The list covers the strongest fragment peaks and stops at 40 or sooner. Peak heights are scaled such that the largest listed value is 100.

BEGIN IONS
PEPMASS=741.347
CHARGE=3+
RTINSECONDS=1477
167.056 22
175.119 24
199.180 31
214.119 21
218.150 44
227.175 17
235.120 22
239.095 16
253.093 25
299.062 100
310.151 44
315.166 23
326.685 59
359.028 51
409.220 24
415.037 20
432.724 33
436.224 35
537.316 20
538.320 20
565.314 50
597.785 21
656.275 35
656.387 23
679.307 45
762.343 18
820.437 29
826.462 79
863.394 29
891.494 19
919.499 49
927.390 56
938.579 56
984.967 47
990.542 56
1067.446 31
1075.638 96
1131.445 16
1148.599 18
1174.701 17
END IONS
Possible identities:
1. VNTIHPTGVATGM(ox)TM(ox)NESMAK [99%]
Calculated mass: 2221.0177 Da | Bonds covered: 12 of 20 | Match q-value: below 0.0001 | Measured neutral mass: 2221.019 Da | Order not fixed by the main ion series: V1-N2, I4-H5, P6-G8, T14-M15, N16-E17, S18-M19, A20-K21
What each peak is: y2 218.150 | y4 436.224 | y6 679.307 | y8 927.390 | y10 1131.445 | b2 214.119 | b3 315.166 | b5 565.314 | b8 820.437 | b9 919.499 | b10 990.542 | b12 1148.599 | y7-CH4SO 762.343 | y8-CH4SO 863.394 | y10-CH4SO 1067.446 | a5 537.316

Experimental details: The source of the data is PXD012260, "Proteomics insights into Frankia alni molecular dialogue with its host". The analysed material came from Frankia alni ACN14a. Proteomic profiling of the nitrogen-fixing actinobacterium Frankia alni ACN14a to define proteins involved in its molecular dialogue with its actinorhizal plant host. Conditions of this sample: strain: ACN14a. Protein digestion was performed with trypsin. Measurements were performed with Q Exactive as the instrument.